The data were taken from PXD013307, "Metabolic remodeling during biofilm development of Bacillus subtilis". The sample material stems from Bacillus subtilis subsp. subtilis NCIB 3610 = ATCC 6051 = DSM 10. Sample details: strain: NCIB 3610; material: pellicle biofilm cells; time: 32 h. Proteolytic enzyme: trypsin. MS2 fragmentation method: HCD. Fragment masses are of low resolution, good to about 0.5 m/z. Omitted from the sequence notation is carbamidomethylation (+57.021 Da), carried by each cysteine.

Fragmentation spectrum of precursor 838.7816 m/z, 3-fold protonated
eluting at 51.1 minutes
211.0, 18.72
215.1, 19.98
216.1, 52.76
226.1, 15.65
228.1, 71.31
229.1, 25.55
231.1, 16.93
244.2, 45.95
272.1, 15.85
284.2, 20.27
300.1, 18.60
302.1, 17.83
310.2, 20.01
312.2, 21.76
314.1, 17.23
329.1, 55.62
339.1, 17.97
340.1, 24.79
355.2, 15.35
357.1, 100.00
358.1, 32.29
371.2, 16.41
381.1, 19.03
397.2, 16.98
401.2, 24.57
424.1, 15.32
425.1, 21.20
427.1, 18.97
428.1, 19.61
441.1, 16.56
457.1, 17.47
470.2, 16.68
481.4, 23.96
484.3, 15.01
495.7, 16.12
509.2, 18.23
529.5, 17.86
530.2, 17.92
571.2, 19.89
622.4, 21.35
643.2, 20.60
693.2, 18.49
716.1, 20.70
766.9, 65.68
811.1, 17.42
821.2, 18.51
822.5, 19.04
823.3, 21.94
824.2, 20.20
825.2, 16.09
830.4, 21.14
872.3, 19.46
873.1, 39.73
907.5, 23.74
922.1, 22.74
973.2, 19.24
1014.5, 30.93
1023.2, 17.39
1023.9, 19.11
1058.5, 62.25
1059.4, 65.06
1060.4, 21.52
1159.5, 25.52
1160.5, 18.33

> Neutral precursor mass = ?
2513.323 Da; that is (m/z − 1.00728) times 3.

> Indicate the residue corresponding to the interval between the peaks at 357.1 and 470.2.
The peaks are 113.1 apart, matching leucine or isoleucine (L/I) with residue mass 113.1.

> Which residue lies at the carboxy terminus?
Arginine, R.

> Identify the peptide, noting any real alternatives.
LNEITTVVITGLTTPHCVSTTTR
Certainty: almost certain

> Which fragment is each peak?
211.0 = b2-NH3; 228.1 = b2; 329.1 = a3; 339.1 = b3-H2O; 340.1 = b3-NH3; 357.1 = b3; 358.1 = b3 13C; 470.2 = b4; 481.4 = y8 2+; 571.2 = b5 or b11 2+; 716.1 = y13 2+; 823.3 = y15 2+; 872.3 = y16 2+; 922.1 = y17 2+; 1023.2 = y19 2+; 1058.5 = y9; 1159.5 = y10; 1160.5 = y10 13C

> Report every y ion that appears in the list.
y8, y9, y10, y13, y15, y16, y17 and y19.

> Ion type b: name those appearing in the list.
b2, b3 and b4.

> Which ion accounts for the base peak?
The peak at m/z 357.1 is the ion b3, which here means the first 3 residues (LNE), charge 1+.